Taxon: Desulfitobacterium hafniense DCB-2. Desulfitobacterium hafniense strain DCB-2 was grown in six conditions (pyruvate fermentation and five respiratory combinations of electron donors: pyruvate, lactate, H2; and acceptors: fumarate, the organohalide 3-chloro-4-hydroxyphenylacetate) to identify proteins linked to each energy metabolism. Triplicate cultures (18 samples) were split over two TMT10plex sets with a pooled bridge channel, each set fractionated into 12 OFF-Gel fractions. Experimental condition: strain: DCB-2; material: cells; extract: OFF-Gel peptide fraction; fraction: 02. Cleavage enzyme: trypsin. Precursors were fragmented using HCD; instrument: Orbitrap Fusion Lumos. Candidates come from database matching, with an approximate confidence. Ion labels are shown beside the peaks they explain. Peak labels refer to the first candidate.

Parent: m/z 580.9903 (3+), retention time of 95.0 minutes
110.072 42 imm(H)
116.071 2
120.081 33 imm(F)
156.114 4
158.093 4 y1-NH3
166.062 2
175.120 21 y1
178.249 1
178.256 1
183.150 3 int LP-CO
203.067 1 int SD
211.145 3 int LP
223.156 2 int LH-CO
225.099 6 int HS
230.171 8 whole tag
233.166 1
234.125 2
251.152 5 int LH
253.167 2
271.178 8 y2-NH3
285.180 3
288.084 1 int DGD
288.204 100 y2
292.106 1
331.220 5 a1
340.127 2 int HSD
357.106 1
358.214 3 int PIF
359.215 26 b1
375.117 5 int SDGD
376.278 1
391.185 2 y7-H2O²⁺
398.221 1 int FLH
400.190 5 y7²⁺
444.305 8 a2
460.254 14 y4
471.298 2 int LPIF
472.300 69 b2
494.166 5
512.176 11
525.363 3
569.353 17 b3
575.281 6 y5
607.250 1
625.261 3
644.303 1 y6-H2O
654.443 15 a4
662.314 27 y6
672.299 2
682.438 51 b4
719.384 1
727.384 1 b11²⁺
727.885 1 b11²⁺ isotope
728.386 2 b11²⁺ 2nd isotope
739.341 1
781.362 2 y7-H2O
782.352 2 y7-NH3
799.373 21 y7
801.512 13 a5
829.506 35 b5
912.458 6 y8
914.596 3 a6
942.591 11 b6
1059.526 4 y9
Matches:
1. [TMT6plex]-ELPIFLHSDGDIR, 0.99
PTMs: a TMT 6/10/11-plex tag on the N-terminus
Elemental formula: C76[13C]4H126N19[15N]O23
Theoretical neutral mass: 1739.9409 Da
Precursor error: +4.7 ppm
Backbone bonds with an ion: 11 of 12
Protein: Uroporphyrinogen-III decarboxylase-like protein (Dhaf_1138, B8FZX4)
Species: Desulfitobacterium hafniense
Neutral mass: 1739.949 Da
Order taken from the database: G10-D11